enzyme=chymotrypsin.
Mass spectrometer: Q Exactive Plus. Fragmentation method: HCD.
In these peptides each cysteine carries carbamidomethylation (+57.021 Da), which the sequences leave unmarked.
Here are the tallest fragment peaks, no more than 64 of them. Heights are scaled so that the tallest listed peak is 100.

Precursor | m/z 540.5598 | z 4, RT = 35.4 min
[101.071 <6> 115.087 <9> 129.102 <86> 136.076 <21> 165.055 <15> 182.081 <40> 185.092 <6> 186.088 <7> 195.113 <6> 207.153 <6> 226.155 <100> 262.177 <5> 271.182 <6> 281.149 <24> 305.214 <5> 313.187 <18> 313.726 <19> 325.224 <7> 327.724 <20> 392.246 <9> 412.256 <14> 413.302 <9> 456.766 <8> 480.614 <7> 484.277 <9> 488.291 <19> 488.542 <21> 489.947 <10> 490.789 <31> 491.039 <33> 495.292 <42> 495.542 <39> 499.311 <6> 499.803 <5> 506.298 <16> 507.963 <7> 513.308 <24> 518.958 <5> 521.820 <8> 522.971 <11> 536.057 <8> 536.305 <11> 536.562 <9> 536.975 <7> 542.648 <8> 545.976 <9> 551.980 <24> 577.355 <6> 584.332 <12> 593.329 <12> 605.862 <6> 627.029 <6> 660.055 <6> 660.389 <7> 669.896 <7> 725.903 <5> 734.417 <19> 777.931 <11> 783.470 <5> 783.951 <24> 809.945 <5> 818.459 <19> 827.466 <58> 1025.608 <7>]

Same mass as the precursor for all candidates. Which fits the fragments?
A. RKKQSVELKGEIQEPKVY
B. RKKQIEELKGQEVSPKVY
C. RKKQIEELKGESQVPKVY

B
Count the b and y ions that match: 12 for A, 25 for B and 22 for C.

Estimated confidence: secure, 99%
Fragment assignments: int(PK) at 226.155, b14++ at 827.466, y1+ at 182.081, b8++ at 513.308, b14+++ at 551.980, b13++ at 783.951, y2+ at 281.149, immonium Y at 136.076, b5++ at 327.724, b12++ at 734.417, b14-H2O++ at 818.459, int(SPK) at 313.187, y4+ at 506.298, int(VSPK) at 412.256, y5+ at 593.329, b15+++ at 584.332, p-NH3++++ at 536.305, b13+++ at 522.971, b12+++ at 489.947, b6++ at 392.246, b3+ at 413.302, b7++ at 456.766, p-H2O++++ at 536.057, b17+++ 13C at 660.389, b8+ at 1025.608, b11++ at 669.896, int(PKV) at 325.224, int(GQ) at 186.088, b9++ at 577.355, b3++ at 207.153, b16+++ at 627.029, b10++ at 605.862, int(SP) at 185.092, immonium Q at 101.071, b4++ at 271.182, b17+++ at 660.055, y14++ at 809.945, b12-NH3++ at 725.903, b4-H2O++ at 262.177